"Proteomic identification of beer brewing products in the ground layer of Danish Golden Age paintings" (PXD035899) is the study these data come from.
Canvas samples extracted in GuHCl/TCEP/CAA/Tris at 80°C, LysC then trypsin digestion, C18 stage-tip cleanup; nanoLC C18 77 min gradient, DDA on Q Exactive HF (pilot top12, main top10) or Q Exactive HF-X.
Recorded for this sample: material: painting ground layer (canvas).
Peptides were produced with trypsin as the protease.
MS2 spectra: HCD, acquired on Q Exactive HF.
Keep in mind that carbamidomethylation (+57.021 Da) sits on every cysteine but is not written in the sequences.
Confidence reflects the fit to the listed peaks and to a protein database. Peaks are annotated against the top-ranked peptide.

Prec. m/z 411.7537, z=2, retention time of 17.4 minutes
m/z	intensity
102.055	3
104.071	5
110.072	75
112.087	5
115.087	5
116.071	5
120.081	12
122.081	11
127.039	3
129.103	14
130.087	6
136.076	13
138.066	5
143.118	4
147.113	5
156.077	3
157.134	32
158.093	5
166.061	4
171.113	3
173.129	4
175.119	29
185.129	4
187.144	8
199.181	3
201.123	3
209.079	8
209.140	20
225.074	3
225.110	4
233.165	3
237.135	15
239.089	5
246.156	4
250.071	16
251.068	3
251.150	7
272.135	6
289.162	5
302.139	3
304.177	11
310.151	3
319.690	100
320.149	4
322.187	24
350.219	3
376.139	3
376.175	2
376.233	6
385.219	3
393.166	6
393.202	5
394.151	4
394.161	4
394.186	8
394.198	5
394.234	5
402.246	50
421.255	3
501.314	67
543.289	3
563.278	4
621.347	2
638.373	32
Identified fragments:
175.119 → y1 +R
289.162 → y2 +N
402.246 → y3 +L
501.314 → y4 +V
638.373 → y5 +H
319.690 → y5++
376.233 → y6++ +L
185.129 → b2 +AL
322.187 → b3 +H
421.255 → b4 +V
158.093 → y1-NH3
272.135 → y2-NH3
385.219 → y3-NH3
621.347 → y5-NH3
304.177 → b3-H2O
157.134 → a2
209.140 → int HV-CO
237.135 → int HV
251.150 → int LH
350.219 → int LHV
110.072 → immonium H
112.087 → immonium R-NH3
ID: ALHVLNR
Estimated probability: 98%
Lower-ranked matches: n/a
Modifications: none | Elemental formula: C36H63N13O9 | Source protein: Alcohol dehydrogenase 4 (ADH4, P10127) | Location: 323-329 | Organism: Saccharomyces cerevisiae | Neutral mass: 821.493 Da